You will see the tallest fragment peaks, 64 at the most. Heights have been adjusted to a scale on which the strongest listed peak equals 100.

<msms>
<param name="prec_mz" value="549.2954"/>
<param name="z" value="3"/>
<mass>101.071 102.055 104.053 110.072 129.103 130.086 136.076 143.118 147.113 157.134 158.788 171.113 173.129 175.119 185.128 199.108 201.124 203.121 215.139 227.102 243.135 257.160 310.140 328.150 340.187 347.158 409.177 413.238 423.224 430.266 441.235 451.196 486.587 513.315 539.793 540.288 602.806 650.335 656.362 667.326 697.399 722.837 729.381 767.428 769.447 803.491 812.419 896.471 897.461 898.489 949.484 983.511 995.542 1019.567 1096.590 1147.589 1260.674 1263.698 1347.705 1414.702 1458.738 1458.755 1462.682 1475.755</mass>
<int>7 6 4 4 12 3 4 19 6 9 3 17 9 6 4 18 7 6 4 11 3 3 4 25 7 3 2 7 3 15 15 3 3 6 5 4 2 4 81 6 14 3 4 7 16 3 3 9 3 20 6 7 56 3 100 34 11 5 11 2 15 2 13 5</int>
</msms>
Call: GLQSLPTHDPSPLQR
Assignment confidence: 99%
PTMs: none | Formula: C71H116N22O23 | Monoisotopic mass: 1644.8584 Da | Precursor mass error: +3.6 ppm | Bond coverage: 9 of 14 | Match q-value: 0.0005 | From protein: Receptor tyrosine-protein kinase erbB-2 (ERBB2, P04626) | Organism: Homo sapiens | Observed mass: 1644.864 Da | Order not shown by the fragments: G1-L2, P6-T7, P10-S11, P12-Q14
Assigned peaks: [(101.071, "imm. Q"), (110.072, "imm. H"), (143.118, "a2"), (171.113, "b2"), (175.119, "y1"), (257.160, "y4²⁺"), (451.196, "internal-PTHD"), (513.315, "y4"), (697.399, "b7"), (729.381, "y13-H2O²⁺"), (812.419, "y7"), (949.484, "b9"), (1147.589, "y10"), (1260.674, "y11"), (1347.705, "y12"), (1458.738, "y13-NH3"), (1475.755, "y13")]

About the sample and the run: Organism(s): Homo sapiens. Sample conditions: strain: HCT116; material: cells; treatment: DSP crosslinking; extract: immunoprecipitation, on-bead tryptic digest. Digested with trypsin. Measured on Q Exactive Plus. The software merged each recognised isotope cluster into one peak at charge 1.